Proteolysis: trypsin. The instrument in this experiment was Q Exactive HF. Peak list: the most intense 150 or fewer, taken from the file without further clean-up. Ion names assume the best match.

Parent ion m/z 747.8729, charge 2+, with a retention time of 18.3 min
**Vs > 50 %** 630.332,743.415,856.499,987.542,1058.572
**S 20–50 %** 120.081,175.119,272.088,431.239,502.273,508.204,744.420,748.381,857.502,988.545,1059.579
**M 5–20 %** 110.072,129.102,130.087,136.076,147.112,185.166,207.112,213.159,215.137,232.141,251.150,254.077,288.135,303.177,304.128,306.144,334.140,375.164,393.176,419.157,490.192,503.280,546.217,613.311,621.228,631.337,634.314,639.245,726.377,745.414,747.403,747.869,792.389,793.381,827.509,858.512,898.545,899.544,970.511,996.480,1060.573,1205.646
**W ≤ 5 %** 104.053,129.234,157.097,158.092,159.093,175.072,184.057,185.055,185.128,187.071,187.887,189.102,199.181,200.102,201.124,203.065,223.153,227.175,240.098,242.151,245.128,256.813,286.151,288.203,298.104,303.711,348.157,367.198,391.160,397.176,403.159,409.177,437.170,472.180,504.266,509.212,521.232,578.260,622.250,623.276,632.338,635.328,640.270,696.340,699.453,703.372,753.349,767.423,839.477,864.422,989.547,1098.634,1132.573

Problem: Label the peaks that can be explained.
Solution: y6 = 743.415 | y7 = 856.499 | y8 = 987.542 | y5 = 630.332 | y9 = 1058.572 | y4 = 502.273 | imm(F) = 120.081 | y6 M+1 = 744.420 | y8 M+1 = 988.545 | y7 M+1 = 857.502 | y9 M+1 = 1059.579 | y1 = 175.119 | b3-H2O = 272.088 | y3 = 431.239 | b5 = 508.204 | y5 M+1 = 631.337 | b4-H2O = 419.157 | b6 = 639.245 | b5-H2O = 490.192 | y4 M+1 = 503.280 | b6-H2O = 621.228 | y2 = 303.177 | internal SFA = 306.144 | internal SFA-H2O = 288.135 | y10 = 1205.646 | y9 M+2 = 1060.573 | internal SSFA = 393.176 | y8-NH3 = 970.511 | y5-NH3 = 613.311 | y7 M+2 = 858.512 | precursor++ = 747.869 | y7-NH3 = 839.477 | y8 M+2 = 989.547 | b4 = 437.170 | internal LL-CO = 199.181 | y5 M+2 = 632.338 | b5 M+1 = 509.212 | b2-H2O = 185.055 | y1-NH3 = 158.092 | internal LQ = 242.151 | y2-NH3 = 286.151 | imm(M) = 104.053 | b2 = 203.065 | internal QA = 200.102 | a2 = 175.072 | internal LL = 227.175

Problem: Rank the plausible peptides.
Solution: DSSFAMLLQAQQR 0.99